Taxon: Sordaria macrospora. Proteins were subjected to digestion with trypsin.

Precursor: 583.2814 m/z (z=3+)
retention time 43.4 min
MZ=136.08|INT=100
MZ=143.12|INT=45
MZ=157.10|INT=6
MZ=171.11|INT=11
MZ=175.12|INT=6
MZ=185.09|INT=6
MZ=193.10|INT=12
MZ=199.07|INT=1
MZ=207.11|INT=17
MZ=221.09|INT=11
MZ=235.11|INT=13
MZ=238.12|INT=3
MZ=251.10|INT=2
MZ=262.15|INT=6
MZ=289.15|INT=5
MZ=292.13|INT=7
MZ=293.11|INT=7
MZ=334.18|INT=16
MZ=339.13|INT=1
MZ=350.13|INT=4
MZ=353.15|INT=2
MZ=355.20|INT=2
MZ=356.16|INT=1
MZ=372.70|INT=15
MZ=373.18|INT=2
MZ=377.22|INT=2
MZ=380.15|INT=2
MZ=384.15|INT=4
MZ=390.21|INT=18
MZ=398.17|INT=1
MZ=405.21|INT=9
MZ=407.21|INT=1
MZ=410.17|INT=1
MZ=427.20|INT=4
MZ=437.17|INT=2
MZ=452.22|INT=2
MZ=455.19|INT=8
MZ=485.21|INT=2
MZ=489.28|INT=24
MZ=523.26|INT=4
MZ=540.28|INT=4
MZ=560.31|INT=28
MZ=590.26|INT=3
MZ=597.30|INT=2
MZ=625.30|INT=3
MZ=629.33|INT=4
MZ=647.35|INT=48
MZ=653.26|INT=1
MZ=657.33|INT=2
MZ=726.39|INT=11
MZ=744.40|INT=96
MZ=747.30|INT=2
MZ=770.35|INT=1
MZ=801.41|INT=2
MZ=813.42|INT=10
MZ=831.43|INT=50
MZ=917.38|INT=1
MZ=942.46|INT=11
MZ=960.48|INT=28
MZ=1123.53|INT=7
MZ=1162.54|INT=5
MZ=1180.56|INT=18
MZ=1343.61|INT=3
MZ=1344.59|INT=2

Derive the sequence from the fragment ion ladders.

Precursor at m/z 583.2814 and 3+, hence neutral mass 1746.822 Da.

The y ladder begins at 19.018 (water plus a proton) and is read from the C-terminus:
y1 175.12: +156.10 = R
y2 262.15: +87.03 = S
y3 390.21: +128.06 = Q
y4 489.28: +99.07 = V
y5 560.31: +71.03 = A
y6 647.35: +87.04 = S
y7 744.40: +97.05 = P
y8 831.43: +87.03 = S
y9 960.48: +129.05 = E
y10 1123.53: +163.05 = Y
y11 1180.56: +57.03 = G
y12 1343.61: +163.05 = Y
Delta (MH+ - last y): 404.22 = an unresolved gap

b series, read from the N-terminus, starting from a proton (1.007):
b2 171.11: +170.10 = possibly A + V, or G + L/I
b3 334.18: +163.07 = Y
b4 405.21: +71.03 = A
b6 625.30: +220.09 = possibly G + Y

What the steps support is [170.10 Da]YAYGYESPSAVQSR; they leave the rest open.

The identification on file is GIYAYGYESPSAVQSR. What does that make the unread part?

170.10 = GI (calculated 170.106)
The peptide's calculated mass is 1746.821 Da.

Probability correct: 0.99
Assignments:
136.08: imm(Y)
143.12: a2
157.10: int. SP-CO
171.11: b2
175.12: y1
185.09: int. SP
193.10: int. YG-CO
207.11: int. YA-CO
221.09: int. YG
235.11: int. YA
262.15: y2
292.13: int. AYG
293.11: int. YE
334.18: b3
350.13: int. GYE
355.20: int. PSAV
372.70: y7++
373.18: y3-NH3
377.22: a4
380.15: int. YES
384.15: int. YGY
390.21: y3
398.17: int. YAY
405.21: b4
407.21: y8-H2O++
437.17: int. GYES
455.19: int. YAYG
489.28: y4
560.31: y5
597.30: a6
625.30: b6
629.33: y6-H2O
647.35: y6
726.39: y7-H2O
744.40: y7
770.35: b7-H2O
813.42: y8-H2O
831.43: y8
942.46: y9-H2O
960.48: y9
1123.53: y10
1162.54: y11-H2O
1180.56: y11
1343.61: y12